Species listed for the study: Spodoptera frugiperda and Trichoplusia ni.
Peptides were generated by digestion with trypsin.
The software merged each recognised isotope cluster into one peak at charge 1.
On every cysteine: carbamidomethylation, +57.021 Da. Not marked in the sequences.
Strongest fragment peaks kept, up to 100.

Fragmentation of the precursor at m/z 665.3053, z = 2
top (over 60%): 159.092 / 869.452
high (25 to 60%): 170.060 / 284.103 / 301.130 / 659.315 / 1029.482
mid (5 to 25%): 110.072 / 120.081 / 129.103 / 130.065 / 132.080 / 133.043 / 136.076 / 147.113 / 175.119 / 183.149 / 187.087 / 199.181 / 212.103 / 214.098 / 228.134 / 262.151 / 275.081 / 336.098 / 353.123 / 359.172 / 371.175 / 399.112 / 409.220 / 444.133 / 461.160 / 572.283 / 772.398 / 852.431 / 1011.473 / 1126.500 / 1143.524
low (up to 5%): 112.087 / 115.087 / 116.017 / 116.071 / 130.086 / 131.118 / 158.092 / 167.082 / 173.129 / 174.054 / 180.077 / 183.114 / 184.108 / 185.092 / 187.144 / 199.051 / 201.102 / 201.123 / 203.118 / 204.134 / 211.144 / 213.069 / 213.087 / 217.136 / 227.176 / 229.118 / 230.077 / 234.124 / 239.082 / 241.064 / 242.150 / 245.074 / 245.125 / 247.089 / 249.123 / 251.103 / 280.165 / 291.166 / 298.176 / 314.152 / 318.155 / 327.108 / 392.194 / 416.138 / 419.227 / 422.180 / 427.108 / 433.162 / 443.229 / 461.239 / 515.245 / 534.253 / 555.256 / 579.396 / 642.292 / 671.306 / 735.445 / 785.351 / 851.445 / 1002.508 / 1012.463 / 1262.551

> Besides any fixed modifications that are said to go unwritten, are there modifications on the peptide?
None.

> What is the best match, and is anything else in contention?
WNCPISYFSR [0.99]

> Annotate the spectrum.
112.087 immonium R-NH3; 120.081 immonium F; 133.043 immonium C(cam); 136.076 immonium Y; 158.092 y(1)-NH3; 159.092 immonium W; 173.129 IS-CO internal; 175.119 y(1); 183.114 IS-H2O internal; 183.149 PI-CO internal; 201.123 IS internal; 211.144 PI internal; 245.125 y(2)-NH3; 251.103 SY internal; 262.151 y(2); 275.081 NC internal; 280.165 PIS-H2O internal; 284.103 b(2)-NH3; 298.176 PIS internal; 301.130 b(2); 371.175 CPI internal; 392.194 y(3)-NH3; 409.220 y(3); 433.162 a(3); 444.133 b(3)-NH3; 461.160 b(3); 461.239 PISY internal; 515.245 y(8)++; 555.256 y(4)-NH3; 572.283 y(4); 642.292 y(5)-NH3; 659.315 y(5); 772.398 y(6); 851.445 y(7)-H2O; 852.431 y(7)-NH3; 869.452 y(7); 1011.473 y(8)-H2O; 1012.463 y(8)-NH3; 1029.482 y(8); 1126.500 y(9)-NH3; 1143.524 y(9)

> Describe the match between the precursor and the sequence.
By calculation the m/z is 665.3059, which means an error of -0.9 ppm.